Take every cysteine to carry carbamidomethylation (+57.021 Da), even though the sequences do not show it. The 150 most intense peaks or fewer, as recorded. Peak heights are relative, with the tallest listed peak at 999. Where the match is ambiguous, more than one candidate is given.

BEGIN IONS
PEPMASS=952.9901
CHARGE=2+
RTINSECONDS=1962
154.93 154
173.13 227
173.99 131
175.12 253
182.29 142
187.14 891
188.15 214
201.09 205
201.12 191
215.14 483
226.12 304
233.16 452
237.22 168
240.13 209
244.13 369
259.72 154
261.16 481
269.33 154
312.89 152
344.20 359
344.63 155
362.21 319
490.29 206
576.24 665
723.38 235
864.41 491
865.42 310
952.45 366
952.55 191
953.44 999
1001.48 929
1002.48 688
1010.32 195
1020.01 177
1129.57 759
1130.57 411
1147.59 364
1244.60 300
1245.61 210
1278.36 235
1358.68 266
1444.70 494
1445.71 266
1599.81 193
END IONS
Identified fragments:
| m/z | ion |
|---|---|
| 175.12 | y1 |
| 864.41 | y7 |
| 1001.48 | y8 |
| 1129.57 | y9 |
| 1244.60 | y10 |
| 1444.70 | y12 |
| 261.16 | b2 |
| 362.21 | b3 |
| 576.24 | y4-NH3 |
| 344.20 | b3-H2O |
| 233.16 | a2 |
| 173.13 | internal TV-CO |
| 187.14 | internal LT-CO |
| 201.09 | internal AE |
| 201.12 | internal TV |
| 215.14 | internal LT |
| 244.13 | internal DK |
| 188.15 | internal LT-CO M+1 |
| 865.42 | y7 M+1 |
| 1002.48 | y8 M+1 |
| 1130.57 | y9 M+1 |
| 1245.61 | y10 M+1 |
| 1445.71 | y12 M+1 |
Top candidate: FLTVSLDKHAISW(diox)AER
Confidence: 80%
Precursor neutral mass: 1903.966 Da

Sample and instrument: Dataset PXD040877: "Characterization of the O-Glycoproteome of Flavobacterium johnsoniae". The origin of the sample is Flavobacterium johnsoniae UW101. Experimental condition: strain: UW101; material: soluble fraction; extract: SDS-PAGE gel bands, trypsin digest. Digestion enzyme: trypsin. Acquisition instrument: Orbitrap Fusion Lumos.